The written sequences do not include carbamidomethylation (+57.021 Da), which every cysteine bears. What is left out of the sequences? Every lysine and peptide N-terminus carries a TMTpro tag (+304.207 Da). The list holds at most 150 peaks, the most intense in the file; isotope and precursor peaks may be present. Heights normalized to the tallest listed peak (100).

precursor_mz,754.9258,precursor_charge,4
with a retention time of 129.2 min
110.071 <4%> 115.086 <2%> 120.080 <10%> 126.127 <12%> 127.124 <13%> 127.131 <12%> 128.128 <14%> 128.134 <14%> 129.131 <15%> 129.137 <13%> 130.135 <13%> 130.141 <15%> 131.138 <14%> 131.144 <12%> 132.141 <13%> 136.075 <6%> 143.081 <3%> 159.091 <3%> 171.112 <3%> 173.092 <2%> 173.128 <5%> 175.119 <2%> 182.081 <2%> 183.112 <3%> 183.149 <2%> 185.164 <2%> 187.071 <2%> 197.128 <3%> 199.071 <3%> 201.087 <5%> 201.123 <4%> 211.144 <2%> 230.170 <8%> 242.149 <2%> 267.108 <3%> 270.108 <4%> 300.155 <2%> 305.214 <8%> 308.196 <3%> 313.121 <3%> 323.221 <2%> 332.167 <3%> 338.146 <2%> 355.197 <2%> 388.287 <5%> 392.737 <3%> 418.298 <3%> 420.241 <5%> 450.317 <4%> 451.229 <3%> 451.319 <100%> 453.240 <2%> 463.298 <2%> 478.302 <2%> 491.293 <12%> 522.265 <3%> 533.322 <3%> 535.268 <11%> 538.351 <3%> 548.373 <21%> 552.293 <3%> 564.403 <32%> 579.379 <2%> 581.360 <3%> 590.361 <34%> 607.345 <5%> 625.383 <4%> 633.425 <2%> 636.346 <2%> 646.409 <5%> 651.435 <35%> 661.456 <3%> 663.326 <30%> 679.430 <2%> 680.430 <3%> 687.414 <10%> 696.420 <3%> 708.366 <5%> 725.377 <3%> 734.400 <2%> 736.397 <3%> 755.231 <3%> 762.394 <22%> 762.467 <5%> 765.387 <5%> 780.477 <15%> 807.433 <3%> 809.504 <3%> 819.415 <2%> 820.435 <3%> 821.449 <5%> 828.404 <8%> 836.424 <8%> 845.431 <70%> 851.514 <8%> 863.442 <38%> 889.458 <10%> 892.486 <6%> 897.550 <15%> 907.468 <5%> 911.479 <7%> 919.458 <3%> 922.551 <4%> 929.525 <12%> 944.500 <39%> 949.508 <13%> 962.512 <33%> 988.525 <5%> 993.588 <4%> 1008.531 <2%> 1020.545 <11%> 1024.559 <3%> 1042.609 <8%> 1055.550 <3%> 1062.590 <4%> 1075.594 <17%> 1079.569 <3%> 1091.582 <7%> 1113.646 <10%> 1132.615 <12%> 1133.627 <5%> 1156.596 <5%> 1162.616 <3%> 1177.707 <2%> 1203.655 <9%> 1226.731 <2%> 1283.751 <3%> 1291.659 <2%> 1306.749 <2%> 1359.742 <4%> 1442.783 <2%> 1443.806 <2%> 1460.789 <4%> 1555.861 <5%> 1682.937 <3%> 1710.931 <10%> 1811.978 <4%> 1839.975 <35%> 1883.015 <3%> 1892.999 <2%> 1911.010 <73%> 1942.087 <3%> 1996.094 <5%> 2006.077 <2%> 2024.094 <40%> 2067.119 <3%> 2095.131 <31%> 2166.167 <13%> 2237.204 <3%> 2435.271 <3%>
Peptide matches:
  DDQVTVIGAGVTLHEALAAAESLK, probability 99%
Modified residues: only the fixed ones | Share of listed intensity explained: 71% | Bonds covered: 22 of 23 | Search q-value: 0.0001 | From protein: Transketolase (Tkt, P40142) | Protein positions: 500-523 | Organism: Mus musculus | Order taken from the database: G10-V11
Labelled peaks:
110.071: immonium H
115.086: AA-CO internal
126.127: tag reporter
127.124: tag reporter
127.131: tag reporter
128.128: tag reporter
128.134: tag reporter
129.131: tag reporter
129.137: tag reporter
130.135: tag reporter
130.141: tag reporter
131.138: tag reporter
131.144: tag reporter
132.141: tag reporter
143.081: AA internal
171.112: IG internal
173.092: EA-CO internal
173.128: VT-CO internal
183.112: VT-H2O internal
201.087: EA internal
201.123: VT internal
242.149: IGA internal
267.108: HE internal
305.214: intact tag
338.146: HEA internal
420.241: b1
451.229: LHEA internal
451.319: y1
535.268: b2
564.403: y2
633.425: y3-H2O
651.435: y3
663.326: b3
734.400: a4
762.394: b4
762.467: y4-H2O
780.477: y4
845.431: b5-H2O
851.514: y5
863.442: b5
911.479: b15-H2O^2
922.551: y6
944.500: b6-H2O
962.512: b6
993.588: y7
1075.594: b7
1132.615: b8
1133.627: b8 13C
1177.707: y9
1203.655: b9
1306.749: y10
1359.742: b11
1442.783: b12-H2O
1443.806: y11
1460.789: b12
1555.861: b13-H2O
1682.937: a14
1710.931: b14
1811.978: a15
1839.975: b15
1883.015: a16
1892.999: b16-H2O
1911.010: b16
1942.087: y17
1996.094: a17
2006.077: b17-H2O
2024.094: b17
2095.131: b18
2166.167: b19
2237.204: b20
2435.271: b22-H2O

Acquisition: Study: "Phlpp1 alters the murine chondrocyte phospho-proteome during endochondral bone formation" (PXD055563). Material from Mus musculus was analysed. The sample: material: chondrocytes; extract: total protein (unenriched); fraction: 04. Digestion enzyme: trypsin. The peptides were measured on Orbitrap Fusion Lumos.